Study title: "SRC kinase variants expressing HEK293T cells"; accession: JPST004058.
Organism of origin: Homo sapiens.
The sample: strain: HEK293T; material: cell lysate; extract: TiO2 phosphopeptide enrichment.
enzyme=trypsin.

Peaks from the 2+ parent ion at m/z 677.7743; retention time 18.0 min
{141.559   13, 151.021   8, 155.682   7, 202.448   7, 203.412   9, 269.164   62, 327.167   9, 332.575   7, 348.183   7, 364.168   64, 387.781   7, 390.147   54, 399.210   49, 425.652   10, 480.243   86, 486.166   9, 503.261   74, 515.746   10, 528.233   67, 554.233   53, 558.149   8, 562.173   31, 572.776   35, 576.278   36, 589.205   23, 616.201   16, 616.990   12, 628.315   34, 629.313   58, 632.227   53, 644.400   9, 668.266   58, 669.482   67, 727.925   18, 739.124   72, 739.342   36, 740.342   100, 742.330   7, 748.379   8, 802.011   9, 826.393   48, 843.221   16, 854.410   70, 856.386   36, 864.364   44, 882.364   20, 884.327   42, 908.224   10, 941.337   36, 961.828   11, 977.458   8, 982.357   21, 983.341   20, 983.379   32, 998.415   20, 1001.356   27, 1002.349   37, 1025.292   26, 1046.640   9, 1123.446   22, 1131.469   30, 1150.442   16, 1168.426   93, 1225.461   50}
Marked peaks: 576.278 y(5), 739.342 y(6) +Y, 982.357 y(7) +Y[+79.9663], 1168.426 y(9) +EG, 616.201 b(5), 1150.442 y(9)-H2O
Possible peptides:
1. SVEGY[+79.9663]YQESGR, probability 90%
Modifications: phosphorylation on Y5
Elemental formula: C54H80N15O24P
Theoretical neutral mass: 1353.5238 Da
Backbone bonds with an ion: 4 of 10
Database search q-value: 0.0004
Source protein: RecQ-like DNA helicase BLM (BLM, P54132)
Position in protein: 969-979
Organism: Homo sapiens
Precursor neutral mass: 1353.534 Da